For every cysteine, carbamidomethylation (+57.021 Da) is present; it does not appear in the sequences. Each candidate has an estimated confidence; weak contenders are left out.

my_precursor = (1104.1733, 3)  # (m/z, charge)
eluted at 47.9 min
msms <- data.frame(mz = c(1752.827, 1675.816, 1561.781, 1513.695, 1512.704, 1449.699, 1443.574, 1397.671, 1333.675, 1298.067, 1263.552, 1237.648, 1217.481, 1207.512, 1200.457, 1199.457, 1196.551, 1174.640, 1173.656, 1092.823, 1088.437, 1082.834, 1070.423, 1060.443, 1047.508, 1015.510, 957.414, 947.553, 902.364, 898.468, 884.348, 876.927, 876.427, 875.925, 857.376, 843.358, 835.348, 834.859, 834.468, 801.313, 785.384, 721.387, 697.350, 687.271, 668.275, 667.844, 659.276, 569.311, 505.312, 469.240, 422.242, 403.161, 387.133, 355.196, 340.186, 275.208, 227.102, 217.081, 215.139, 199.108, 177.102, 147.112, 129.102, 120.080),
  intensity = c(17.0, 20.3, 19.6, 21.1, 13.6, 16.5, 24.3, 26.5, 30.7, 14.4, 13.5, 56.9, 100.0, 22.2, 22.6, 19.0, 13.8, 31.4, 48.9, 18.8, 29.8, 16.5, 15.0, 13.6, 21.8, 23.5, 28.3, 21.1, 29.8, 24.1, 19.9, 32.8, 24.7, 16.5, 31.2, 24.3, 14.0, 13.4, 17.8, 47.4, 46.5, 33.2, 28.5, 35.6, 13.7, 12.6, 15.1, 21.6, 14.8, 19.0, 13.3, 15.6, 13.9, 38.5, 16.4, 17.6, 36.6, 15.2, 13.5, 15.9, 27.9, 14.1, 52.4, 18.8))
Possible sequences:
  GFSEEHNTWEPEKNLDCPELISEFM[Oxidation]KK - 0.99
Precursor error: +0.7 ppm; Intensity explained: 77%; Bonds covered: 16 of 26; From protein: Chromobox protein homolog 5 (CBX5, P45973); Position in protein: 43-69; Species: Homo sapiens; Order taken from the database: G1-H6, P11-E12, K13-N14, P18-L20, S22-E23
Peak annotations:
* 147.112 = y1
* 275.208 = y2
* 422.242 = y3
* 569.311 = y4
* 785.384 = y6
* 898.468 = y7
* 1237.648 = y10
* 1397.671 = y11
* 1512.704 = y12
* 1047.508 = y17(2+)
* 687.271 = b6
* 801.313 = b7
* 902.364 = b8
* 1088.437 = b9
* 1217.481 = b10
* 1443.574 = b12
* 843.358 = b14(2+)
* 957.414 = b16(2+)
* 1263.552 = b21(2+)
* 129.102 = y1-H2O
* 505.312 = y4-CH4SO
* 721.387 = y6-CH4SO
* 834.468 = y7-CH4SO
* 947.553 = y8-CH4SO
* 1333.675 = y11-CH4SO
* 1561.781 = y13-CH4SO
* 1015.510 = y17-CH4SO(2+)
* 1196.551 = y19-NH3(2+)
* 403.161 = b4-H2O
* 884.348 = b8-H2O
* 1070.423 = b9-H2O
* 1200.457 = b10-NH3
* 1298.067 = b22-H2O(2+)
* 177.102 = a2
* 659.276 = a6
* 1060.443 = a9
* 1082.834 = parent-CH4SO(3+)
* 199.108 = internal EP-CO
* 217.081 = internal SE
* 227.102 = internal EP
* 340.186 = internal PEL
* 355.196 = internal PEK
* 387.133 = internal CPE
* 469.240 = internal PEKN
* 697.350 = internal PEKNLD
* 120.080 = immonium F
* 1513.695 = y12 iso1

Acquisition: Species: Homo sapiens. Experimental condition: clinical group: histologically normal; time: fetal; material: testis; extract: basic reversed-phase peptide fractionation; method: basic reversed-phase fractionation, LTQ Orbitrap Elite; fraction: 06. Protein cleavage by trypsin. The data were collected using HCD fragmentation.